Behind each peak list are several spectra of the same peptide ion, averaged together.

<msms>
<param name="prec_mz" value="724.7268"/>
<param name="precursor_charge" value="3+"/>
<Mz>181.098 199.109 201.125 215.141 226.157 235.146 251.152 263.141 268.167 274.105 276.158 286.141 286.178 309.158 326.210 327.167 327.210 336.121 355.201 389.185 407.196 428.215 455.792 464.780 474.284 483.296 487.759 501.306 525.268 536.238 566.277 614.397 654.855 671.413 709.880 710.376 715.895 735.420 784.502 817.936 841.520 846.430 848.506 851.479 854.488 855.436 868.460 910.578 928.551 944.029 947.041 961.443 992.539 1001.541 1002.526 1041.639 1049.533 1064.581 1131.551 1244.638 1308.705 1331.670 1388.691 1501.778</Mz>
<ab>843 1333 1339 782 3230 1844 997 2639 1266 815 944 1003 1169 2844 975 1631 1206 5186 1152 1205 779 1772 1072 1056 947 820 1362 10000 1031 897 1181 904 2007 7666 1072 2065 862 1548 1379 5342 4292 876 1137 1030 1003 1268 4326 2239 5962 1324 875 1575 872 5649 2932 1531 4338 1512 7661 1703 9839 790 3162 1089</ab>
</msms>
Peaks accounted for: 276.158 (y(2) +EK) | 501.306 (y(4) +PK) | 614.397 (y(5) +L) | 671.413 (y(6) +G) | 784.502 (y(7) +I) | 841.520 (y(8) +G) | 928.551 (y(9) +S) | 464.780 (y(9)^2) | 1041.639 (y(10) +L) | 851.479 (y(15)^2) | 944.029 (y(17)^2 +NA) | 1001.541 (y(18)^2 +D) | 286.141 (b(3) +AVD) | 855.436 (b(8)) | 1131.551 (b(10) +FE) | 566.277 (b(10)^2) | 1244.638 (b(11) +L) | 1331.670 (b(12) +S) | 1388.691 (b(13) +G) | 1501.778 (b(14) +I) | 483.296 (y(4)-H2O) | 992.539 (y(18)-H2O^2) | 201.125 (int(LS)) | 226.157 (int(PK)) | 268.167 (int(GLP)) | 355.201 (int(PKE))
Leading candidate: AVDNALRDFELSGIGLPKEK
Match probability: 0.99
Modified residues: none | Molecular formula: C96H158N26O31 | Calculated monoisotopic mass: 2171.1586 Da | Protein: Oligopeptidase A (prlC, P27298) | Position in protein: 129-148

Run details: The sample is from Escherichia coli. MS2 fragmentation method: HCD.